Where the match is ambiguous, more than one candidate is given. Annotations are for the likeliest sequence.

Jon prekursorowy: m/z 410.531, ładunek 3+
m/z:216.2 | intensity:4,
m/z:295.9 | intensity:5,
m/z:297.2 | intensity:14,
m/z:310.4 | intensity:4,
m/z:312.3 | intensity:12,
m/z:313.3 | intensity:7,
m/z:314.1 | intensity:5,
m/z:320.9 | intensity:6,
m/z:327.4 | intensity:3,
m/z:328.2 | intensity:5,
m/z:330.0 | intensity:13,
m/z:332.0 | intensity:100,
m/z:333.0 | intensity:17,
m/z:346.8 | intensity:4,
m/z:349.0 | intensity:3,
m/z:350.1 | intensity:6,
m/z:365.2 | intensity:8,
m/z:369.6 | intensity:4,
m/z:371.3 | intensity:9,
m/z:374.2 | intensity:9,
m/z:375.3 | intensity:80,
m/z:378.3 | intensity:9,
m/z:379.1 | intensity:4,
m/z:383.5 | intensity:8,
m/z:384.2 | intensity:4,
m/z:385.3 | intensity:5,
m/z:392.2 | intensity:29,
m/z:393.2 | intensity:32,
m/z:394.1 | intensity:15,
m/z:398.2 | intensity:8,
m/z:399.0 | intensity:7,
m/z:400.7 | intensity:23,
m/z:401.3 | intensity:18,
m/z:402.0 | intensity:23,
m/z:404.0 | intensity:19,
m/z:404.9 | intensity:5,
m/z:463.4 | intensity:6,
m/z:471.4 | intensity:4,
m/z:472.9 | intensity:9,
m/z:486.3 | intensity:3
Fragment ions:
  330.0 y5^2+
  371.3 b3
  402.0 y7^2+
Leading candidate: QELGSGPQEER, 0.85
Formula: C49H80N16O21 | Calculated mass: 1228.5684 Da | Explained intensity: 8% | Backbone bonds with an ion: 3 of 10 | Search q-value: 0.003 | Protein match: Rab-interacting lysosomal protein (Rilp, Q5ND29) | Position in protein: 99-109 | Taxon: Mus musculus | Precursor neutral mass: 1228.571 Da | Order not fixed by the main ion series: Q1-L3, S5-G6, P7-R11

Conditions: Sample origin: Mus musculus. Sample details: material: heart ventricle lysate; treatment: IgG isotype control antibody. Protein cleavage by trypsin. Mass spectrometer LTQ Orbitrap Discovery, fragmentation CID. Fragment tolerance: 0.5 m/z.